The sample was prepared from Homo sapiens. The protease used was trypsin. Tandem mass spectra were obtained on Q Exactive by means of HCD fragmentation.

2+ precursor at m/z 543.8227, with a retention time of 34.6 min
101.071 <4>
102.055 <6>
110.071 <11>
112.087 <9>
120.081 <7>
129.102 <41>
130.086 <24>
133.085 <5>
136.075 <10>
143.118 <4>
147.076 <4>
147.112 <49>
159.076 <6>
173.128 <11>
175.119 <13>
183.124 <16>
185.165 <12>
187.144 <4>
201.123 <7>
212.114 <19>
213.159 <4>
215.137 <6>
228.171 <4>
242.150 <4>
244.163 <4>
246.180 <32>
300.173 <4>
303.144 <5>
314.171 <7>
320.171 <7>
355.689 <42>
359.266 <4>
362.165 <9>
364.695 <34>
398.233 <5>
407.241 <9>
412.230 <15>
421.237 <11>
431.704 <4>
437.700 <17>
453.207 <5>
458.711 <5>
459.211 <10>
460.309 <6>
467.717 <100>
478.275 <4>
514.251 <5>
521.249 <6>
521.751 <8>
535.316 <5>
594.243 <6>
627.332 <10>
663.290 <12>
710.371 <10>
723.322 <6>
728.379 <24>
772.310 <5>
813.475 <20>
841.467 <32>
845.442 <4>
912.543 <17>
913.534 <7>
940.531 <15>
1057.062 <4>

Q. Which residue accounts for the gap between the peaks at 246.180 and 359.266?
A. For a gap of 113.086, the match is leucine or isoleucine (L/I), with residue mass 113.084.

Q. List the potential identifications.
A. RGHYITIVK
Confidence: 0.99
Next best: none

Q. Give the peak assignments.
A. 110.071 -> imm H | 112.087 -> imm R-NH3 | 129.102 -> y1-H2O | 130.086 -> y1-NH3 | 136.075 -> imm Y | 147.112 -> y1 | 185.165 -> internal IV-CO | 187.144 -> internal IT-CO | 213.159 -> internal IV | 215.137 -> internal IT | 228.171 -> y2-H2O | 246.180 -> y2 | 314.171 -> b5²⁺ | 355.689 -> b6-H2O²⁺ | 359.266 -> y3 | 364.695 -> b6²⁺ | 412.230 -> b7-H2O²⁺ | 421.237 -> b7²⁺ | 460.309 -> y4 | 514.251 -> b4 | 535.316 -> precursor-NH3²⁺ | 627.332 -> b5 | 710.371 -> b6-H2O | 728.379 -> b6 | 813.475 -> a7 | 841.467 -> b7 | 912.543 -> a8 | 940.531 -> b8

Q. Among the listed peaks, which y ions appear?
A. y1, y2, y3 and y4.

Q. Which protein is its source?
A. Ubiquitin carboxyl-terminal hydrolase 46 (USP46, P62068), residues 311 to 319.

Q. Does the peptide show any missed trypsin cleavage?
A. Missed after R1; count 1.

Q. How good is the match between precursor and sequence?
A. Compared with the calculated m/z (543.8246), the error amounts to -3.4 ppm.